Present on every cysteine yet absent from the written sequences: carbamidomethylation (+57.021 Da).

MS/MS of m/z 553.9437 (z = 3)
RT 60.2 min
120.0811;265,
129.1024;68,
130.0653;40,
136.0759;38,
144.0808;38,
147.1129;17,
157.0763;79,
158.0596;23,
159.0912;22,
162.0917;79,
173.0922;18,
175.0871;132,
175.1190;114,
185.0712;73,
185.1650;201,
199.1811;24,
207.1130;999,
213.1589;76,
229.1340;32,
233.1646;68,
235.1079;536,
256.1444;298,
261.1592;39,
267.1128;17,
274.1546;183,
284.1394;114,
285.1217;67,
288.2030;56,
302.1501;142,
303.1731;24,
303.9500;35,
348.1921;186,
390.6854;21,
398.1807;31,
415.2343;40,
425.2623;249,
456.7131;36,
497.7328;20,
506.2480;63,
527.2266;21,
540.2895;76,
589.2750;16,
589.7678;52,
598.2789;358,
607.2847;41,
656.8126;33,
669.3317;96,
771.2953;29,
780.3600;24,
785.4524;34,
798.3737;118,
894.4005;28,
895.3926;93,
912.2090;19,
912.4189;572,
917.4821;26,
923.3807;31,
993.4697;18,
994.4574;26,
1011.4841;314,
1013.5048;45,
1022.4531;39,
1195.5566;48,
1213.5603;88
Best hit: SFLVW[+15.9949]VNEEDHLR, 90%
Mods: oxidation on W5 | Formula: C75H110N20O23 | Monoisotopic mass: 1658.8053 Da | Precursor error: +2.4 ppm | Explained intensity: 77% | Cleavages seen: 11 of 12 | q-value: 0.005 | Protein match: Creatine kinase M-type (Ckm, P07310) | Measured neutral mass: 1658.809 Da | Order not shown by the fragments: S1-F2
Peak identities:
- 120.0811: Imm-F
- 159.0912: Imm-W
- 175.1190: y1
- 185.1650: internal LV-CO
- 207.1130: a2
- 213.1589: internal LV
- 233.1646: internal FL-CO
- 235.1079: b2
- 261.1592: internal FL
- 274.1546: internal VW[+15.9949]-CO
- 288.2030: y2
- 302.1501: internal VW[+15.9949]
- 348.1921: b3
- 390.6854: y6-H2O²⁺
- 415.2343: internal LVW[+15.9949]
- 425.2623: y3
- 456.7131: y7²⁺
- 497.7328: y8-NH3²⁺
- 506.2480: y8²⁺
- 540.2895: y4
- 598.2789: y9-H2O²⁺
- 607.2847: y9²⁺
- 656.8126: y10²⁺
- 669.3317: y5
- 780.3600: y6-H2O
- 798.3737: y6
- 894.4005: y7-H2O
- 895.3926: y7-NH3
- 912.4189: y7
- 993.4697: y8-H2O
- 994.4574: y8-NH3
- 1011.4841: y8
- 1195.5566: y9-H2O
- 1213.5603: y9

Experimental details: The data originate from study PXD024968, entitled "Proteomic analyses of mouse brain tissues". Sample: Mus musculus. For digestion, trypsin was used. MS instrument: Q Exactive HF | fragmentation: HCD.